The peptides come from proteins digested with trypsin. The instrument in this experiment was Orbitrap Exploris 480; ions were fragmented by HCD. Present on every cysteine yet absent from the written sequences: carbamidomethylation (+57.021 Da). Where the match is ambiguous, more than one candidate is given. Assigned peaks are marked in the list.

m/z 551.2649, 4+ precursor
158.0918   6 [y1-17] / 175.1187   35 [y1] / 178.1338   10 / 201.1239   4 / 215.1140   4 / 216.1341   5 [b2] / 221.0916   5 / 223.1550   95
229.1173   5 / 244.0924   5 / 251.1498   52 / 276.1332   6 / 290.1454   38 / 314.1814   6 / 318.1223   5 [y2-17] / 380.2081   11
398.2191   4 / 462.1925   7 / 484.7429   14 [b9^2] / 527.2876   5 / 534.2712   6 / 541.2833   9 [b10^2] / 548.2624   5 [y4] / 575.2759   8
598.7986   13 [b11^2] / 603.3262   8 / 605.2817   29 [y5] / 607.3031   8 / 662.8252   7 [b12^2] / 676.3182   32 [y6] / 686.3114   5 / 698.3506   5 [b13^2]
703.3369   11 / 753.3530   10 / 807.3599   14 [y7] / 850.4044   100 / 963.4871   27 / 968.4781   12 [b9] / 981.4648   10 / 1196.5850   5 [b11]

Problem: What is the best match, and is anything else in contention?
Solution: SKPRPTDADIDQAMAGNVCR [0.99]

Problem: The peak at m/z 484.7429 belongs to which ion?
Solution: m/z: 484.7429 | Ion: b9^2 | Description: the first 9 residues (SKPRPTDAD), charge 2+